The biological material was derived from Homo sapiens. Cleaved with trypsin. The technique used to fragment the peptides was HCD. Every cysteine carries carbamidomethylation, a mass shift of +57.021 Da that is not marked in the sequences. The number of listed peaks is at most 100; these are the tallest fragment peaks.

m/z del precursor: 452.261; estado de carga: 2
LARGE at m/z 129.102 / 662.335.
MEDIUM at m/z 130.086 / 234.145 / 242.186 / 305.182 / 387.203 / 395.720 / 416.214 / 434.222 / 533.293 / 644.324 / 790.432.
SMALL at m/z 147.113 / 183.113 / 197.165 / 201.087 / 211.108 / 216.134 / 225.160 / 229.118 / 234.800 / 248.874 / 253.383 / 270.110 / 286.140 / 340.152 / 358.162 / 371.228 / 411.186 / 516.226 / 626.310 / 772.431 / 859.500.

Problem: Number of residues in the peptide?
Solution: Peptide length = 8 residues.

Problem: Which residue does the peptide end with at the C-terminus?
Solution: K (lysine).

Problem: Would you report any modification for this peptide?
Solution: None.

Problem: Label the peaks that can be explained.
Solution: 147.113 [y1], 234.145 [y2], 305.182 [y3], 434.222 [y4], 533.293 [y5], 662.335 [y6], 790.432 [y7], 395.720 [y7 2+], 242.186 [b2], 371.228 [b3], 129.102 [y1-H2O], 130.086 [y1-NH3], 216.134 [y2-H2O], 416.214 [y4-H2O], 644.324 [y6-H2O], 387.203 [y7-NH3 2+], 225.160 [b2-NH3], 201.087 [internal EA], 211.108 [internal EV-H2O], 229.118 [internal EV], 340.152 [internal EVE-H2O], 358.162 [internal EVE]

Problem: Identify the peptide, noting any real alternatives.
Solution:
* LKEVEASK: 99%

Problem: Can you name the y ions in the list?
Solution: y1, y2, y3, y4, y5, y6 and y7.